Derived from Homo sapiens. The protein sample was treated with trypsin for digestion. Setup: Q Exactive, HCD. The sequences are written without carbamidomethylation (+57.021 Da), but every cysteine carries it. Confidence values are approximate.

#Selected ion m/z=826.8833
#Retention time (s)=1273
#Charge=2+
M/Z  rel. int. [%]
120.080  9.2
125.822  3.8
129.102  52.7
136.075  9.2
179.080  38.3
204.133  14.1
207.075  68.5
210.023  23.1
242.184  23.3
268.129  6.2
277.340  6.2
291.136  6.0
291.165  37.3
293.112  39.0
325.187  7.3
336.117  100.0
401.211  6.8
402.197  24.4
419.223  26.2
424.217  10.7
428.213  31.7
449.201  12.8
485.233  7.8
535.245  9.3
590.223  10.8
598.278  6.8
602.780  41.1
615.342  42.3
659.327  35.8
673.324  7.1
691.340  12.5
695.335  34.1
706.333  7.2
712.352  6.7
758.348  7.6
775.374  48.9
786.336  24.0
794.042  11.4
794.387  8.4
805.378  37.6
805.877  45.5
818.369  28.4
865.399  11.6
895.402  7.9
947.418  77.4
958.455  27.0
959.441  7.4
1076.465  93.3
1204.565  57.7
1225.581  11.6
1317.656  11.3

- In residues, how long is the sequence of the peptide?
  Residues: 14.

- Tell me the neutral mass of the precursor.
  It is 1651.752 Da, since (m/z − 1.00728) × 2 gives that value.

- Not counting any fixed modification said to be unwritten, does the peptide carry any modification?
  Yes, the peptide bears carbamylation on the N-terminus.

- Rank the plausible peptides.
  [+43.0058]-YEIKEGDCPVQSGK
Match confidence: 85%
Other possibilities: another sequence or form (15%)

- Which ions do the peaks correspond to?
  129.102 [y1-H2O+], 136.075 [imm Y], 179.080 [a1+], 204.133 [y2+], 207.075 [b1+], 242.184 [int IK], 291.165 [y3+], 325.187 [int PVQ], 336.117 [b2+], 401.211 [y4-H2O+], 402.197 [y4-NH3+], 419.223 [y4+], 449.201 [b3+], 602.780 [y11++], 615.342 [y6+], 659.327 [y12++], 706.333 [b5+], 758.348 [y7-NH3+], 775.374 [y7+], 818.369 [precursor-NH3++], 947.418 [y9+], 1076.465 [y10+], 1204.565 [y11+], 1317.656 [y12+]